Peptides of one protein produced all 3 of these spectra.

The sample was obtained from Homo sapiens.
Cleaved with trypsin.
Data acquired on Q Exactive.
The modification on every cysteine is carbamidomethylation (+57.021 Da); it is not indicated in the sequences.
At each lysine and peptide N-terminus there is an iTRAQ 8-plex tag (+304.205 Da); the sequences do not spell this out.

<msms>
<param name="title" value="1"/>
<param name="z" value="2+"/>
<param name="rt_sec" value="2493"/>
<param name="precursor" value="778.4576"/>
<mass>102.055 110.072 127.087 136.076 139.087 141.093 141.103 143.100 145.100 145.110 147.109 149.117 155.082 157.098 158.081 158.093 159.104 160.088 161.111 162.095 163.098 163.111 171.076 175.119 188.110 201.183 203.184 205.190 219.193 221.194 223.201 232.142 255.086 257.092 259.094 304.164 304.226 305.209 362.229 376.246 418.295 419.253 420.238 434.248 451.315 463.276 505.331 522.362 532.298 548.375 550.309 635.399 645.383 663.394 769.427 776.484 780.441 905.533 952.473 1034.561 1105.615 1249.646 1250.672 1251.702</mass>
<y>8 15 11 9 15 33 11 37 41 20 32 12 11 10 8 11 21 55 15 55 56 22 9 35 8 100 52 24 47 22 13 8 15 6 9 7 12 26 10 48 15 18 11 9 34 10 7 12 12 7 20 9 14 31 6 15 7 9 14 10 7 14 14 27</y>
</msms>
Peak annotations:
451.315  y1
522.362  y2
780.441  y4
376.246  b1
463.276  b2
550.309  b3
663.394  b4
776.484  b5
905.533  b6
1034.561  b7
1105.615  b8
505.331  y2-NH3
532.298  b3-H2O
645.383  b4-H2O
635.399  a4
102.055  imm. E
305.209  intact tag
Possible peptides:
#1 ASSLIEEAK [very strong, 99%]

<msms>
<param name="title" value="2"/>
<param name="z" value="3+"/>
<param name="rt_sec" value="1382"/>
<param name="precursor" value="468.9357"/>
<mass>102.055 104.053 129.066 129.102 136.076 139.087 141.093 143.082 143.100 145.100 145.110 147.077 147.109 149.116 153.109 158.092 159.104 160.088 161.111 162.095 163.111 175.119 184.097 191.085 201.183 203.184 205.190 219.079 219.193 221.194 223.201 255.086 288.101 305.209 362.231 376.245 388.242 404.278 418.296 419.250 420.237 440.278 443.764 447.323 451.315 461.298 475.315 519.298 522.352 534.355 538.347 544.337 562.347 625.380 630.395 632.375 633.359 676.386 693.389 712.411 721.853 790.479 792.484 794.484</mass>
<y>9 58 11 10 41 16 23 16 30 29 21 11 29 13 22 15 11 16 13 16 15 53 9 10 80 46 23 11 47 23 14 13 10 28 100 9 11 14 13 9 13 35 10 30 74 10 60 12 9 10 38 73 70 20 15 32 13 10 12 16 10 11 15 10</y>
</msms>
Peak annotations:
451.315  y1
538.347  y2
625.380  y3
712.411  y4
362.231  b1
475.315  b2
562.347  b3
693.389  b4
544.337  b3-H2O
447.323  a2
534.355  a3
104.053  imm. M
305.209  intact tag
Possible peptides:
#1 GISMSSSK [very strong, 99%]

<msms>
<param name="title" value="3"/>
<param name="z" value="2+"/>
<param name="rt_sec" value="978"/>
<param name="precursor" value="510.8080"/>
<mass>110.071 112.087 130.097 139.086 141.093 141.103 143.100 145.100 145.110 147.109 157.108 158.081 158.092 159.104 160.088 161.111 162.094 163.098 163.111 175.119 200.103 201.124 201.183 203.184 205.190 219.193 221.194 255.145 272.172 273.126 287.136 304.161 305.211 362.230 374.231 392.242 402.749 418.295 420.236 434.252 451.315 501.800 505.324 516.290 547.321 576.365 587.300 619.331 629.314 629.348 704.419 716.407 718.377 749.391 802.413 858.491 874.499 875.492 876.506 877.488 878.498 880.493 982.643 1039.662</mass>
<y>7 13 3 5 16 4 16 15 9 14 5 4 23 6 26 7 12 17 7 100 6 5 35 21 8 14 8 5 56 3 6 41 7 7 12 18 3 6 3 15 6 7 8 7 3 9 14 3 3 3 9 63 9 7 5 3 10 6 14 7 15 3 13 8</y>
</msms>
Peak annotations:
175.119  y1
516.290  y5
392.242  b1
505.324  b2
576.365  b3
704.419  b4
157.108  y1-H2O
158.092  y1-NH3
501.800  prec-H2O(2+)
112.087  imm. R-NH3
305.211  intact tag
Possible peptides:
#1 SLAQAAR [strong, 90%]

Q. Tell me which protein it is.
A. Talin-1 (TLN1, Q9Y490).